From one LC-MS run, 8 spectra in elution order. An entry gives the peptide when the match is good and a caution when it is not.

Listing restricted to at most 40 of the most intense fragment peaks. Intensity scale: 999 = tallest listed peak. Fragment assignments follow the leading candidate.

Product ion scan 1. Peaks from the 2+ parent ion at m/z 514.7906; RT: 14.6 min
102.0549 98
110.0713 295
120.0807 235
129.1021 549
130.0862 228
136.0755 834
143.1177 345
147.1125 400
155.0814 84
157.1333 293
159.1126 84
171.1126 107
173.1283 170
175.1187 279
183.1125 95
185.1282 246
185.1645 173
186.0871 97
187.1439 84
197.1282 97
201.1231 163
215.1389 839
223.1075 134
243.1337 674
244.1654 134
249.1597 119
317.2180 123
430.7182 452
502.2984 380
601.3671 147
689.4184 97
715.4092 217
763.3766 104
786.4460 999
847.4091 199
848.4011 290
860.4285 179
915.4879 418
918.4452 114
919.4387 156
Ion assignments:
147.11  y1
317.22  y3
502.30  y5
601.37  y6
715.41  y7
786.45  y8
915.49  y9
243.13  b2
129.10  y1-H2O
130.09  y1-NH3
215.14  a2
143.12  internal-AV-CO
171.11  internal-AV
186.09  internal-AN
102.05  imm E
Best candidate: IEANVGQAVK
Confidence: 99%
Close rivals: none
Elemental formula: C44H77N13O15
Precursor error: +0.4 ppm
Precursor neutral mass: 1027.567 Da

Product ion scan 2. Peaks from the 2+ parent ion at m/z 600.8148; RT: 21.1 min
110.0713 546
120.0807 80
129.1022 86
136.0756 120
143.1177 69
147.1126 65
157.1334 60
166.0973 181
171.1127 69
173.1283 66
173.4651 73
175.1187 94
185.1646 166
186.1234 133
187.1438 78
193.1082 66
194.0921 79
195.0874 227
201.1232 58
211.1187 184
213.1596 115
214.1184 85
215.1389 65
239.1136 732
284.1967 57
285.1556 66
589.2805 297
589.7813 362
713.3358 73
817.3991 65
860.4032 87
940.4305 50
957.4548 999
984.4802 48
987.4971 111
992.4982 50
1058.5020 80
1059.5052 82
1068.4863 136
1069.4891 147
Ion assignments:
147.11  y1
817.40  y8
214.12  b2
285.16  b3
129.10  y1-H2O
186.12  a2
Best candidate: NVAVLDADAANK
Confidence: 90%
Close rivals: none
Elemental formula: C50H85N15O19
Precursor error: +0.4 ppm
Precursor neutral mass: 1199.615 Da

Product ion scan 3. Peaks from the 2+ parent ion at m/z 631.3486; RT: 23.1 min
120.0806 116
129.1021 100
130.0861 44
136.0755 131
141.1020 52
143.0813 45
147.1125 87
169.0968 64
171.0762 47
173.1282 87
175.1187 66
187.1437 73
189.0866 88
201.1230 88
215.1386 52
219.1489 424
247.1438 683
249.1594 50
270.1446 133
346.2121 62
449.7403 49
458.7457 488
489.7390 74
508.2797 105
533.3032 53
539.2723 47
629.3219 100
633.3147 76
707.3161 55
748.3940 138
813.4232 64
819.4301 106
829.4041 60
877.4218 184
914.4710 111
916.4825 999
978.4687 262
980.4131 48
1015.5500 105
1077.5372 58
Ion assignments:
175.12  y1
533.30  y5
748.39  y7
819.43  y8
916.48  y9
458.75  y9++
1015.55  y10
508.28  y10++
247.14  b2
346.21  b3
449.74  y9-H2O++
219.15  a2
141.10  internal-PA-CO
169.10  internal-PA
173.13  internal-TV-CO
201.12  internal-TV
120.08  imm F
Best candidate: VFVPASQATVSR
Confidence: 99%
Close rivals: none
Elemental formula: C56H92N16O17
Precursor error: +0.0 ppm
Precursor neutral mass: 1260.683 Da

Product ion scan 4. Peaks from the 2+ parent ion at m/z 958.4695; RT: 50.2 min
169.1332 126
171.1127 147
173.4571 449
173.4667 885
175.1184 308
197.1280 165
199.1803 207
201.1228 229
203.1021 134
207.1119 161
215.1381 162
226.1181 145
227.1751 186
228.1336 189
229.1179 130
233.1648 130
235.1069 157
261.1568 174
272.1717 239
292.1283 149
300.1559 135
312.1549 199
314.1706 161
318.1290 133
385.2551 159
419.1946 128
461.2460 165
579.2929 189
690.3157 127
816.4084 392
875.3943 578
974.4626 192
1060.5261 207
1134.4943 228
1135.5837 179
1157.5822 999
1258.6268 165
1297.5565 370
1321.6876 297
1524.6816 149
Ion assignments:
175.12  y1
272.17  y2
385.26  y3
1135.58  y10
1321.69  y12
Best candidate: YGTC[+57.0215]ISVNDEIAHAIPR
Confidence: 90%
Close rivals: none
Elemental formula: C82H130N24O27S
Precursor error: -0.7 ppm
Precursor neutral mass: 1914.924 Da

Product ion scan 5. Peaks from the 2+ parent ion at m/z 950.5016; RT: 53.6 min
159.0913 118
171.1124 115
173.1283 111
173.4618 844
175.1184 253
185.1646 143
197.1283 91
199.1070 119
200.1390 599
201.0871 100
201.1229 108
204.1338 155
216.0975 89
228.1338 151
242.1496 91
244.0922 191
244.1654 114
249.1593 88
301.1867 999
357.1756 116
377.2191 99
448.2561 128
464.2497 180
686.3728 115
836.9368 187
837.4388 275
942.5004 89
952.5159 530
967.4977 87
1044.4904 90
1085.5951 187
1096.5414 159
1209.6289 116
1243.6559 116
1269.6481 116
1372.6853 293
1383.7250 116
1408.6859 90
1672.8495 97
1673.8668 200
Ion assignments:
204.13  y2
301.19  y3
464.25  y4
836.94  y15++
228.13  b2
200.14  a2
357.18  internal-PTGT
837.44  y15++ M+1
Best candidate: NIPTGTFIHNVELYPGK
Confidence: 90%
Close rivals: none
Elemental formula: C88H134N22O25
Precursor error: -0.2 ppm
Precursor neutral mass: 1898.989 Da

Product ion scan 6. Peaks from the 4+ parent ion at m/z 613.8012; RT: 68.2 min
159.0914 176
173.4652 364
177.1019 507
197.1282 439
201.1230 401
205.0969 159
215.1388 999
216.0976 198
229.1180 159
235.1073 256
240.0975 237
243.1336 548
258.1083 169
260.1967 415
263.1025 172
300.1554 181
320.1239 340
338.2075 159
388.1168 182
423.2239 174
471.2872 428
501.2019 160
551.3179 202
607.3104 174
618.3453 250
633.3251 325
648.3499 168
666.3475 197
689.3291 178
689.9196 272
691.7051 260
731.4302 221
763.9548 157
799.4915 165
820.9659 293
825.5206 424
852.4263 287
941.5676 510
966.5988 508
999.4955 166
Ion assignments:
423.22  y3
551.32  y4
666.35  y5
852.43  y6
999.50  y7
689.33  y10++
633.33  b5
159.09  imm W
Best candidate: IKDFELSQNYTNFWDKFEK
Confidence: 90%
Close rivals: none
Elemental formula: C115H162N26O34
Precursor error: +0.4 ppm
Precursor neutral mass: 2451.176 Da

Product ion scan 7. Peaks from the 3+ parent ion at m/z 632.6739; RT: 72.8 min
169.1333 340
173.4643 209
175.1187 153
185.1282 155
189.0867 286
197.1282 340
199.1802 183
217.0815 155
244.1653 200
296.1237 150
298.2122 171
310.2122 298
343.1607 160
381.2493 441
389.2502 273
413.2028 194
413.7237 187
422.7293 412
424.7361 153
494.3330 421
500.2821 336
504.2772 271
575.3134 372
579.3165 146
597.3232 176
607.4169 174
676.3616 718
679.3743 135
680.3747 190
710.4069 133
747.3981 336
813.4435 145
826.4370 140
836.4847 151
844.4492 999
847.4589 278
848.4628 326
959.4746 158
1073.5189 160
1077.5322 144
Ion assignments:
175.12  y1
389.25  y3
504.28  y4
575.31  y5
676.36  y6
747.40  y7
844.45  y8
422.73  y8++
959.47  y9
1073.52  y10
217.08  b2
413.20  b4
597.32  b6
710.41  b7
826.44  y8-H2O
413.72  y8-H2O++
296.12  b3-H2O
579.32  b6-H2O
189.09  a2
169.13  internal-PV-CO
185.13  internal-IA
197.13  internal-PV
298.21  internal-IAL
310.21  internal-PVI
343.16  internal-IND
381.25  internal-PVIA
494.33  internal-PVIAL
607.42  internal-PVIALI
Best candidate: DTPVIALINDPATADLTR
Confidence: 99%
Close rivals: none
Elemental formula: C82H138N22O29
Precursor error: -0.1 ppm
Precursor neutral mass: 1895.000 Da

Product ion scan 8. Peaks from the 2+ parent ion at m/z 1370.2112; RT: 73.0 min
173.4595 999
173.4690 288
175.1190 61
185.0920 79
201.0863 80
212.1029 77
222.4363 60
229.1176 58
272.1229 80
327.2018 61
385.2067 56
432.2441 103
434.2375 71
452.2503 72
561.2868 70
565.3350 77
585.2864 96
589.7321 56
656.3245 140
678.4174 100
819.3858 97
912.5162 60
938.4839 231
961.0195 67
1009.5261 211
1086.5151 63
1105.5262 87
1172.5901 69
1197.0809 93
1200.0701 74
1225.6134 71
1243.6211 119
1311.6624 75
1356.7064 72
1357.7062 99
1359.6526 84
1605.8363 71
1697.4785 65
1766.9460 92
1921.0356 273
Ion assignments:
938.48  y8
1009.53  y9
1172.59  y10
1243.62  y11
1356.71  y12
1766.95  y16
1921.04  y18
961.02  y18++
385.21  b4
585.29  b6
656.32  b7
819.39  b8
272.12  internal-AEA
452.25  internal-PGPSL
565.34  internal-PGPSLI
1357.71  y12 M+1
Best candidate: AIAEAEAYPGPSLIIAYAPC[+57.0215]INHGIK
Confidence: 65%
Close rivals: AIAEAEAYPGPSLIIAYAPC[+57.0215]INHGLK 25%
Precursor neutral mass: 2738.408 Da

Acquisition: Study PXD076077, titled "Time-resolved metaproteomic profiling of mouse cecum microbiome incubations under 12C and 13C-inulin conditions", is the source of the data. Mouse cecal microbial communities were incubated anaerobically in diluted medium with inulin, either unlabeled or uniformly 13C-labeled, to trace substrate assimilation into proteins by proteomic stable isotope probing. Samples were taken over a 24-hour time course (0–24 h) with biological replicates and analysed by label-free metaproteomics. Cecal microbial cells incubated anaerobically at 37 °C in 10-fold diluted Gifu medium with 4 g/l inulin or U-13C-inulin; proteins trypsin-digested; label-free DDA LC-MS/MS on Orbitrap Fusion. Proteolytic enzyme: trypsin. MS2 spectra: HCD, acquired on Orbitrap Fusion.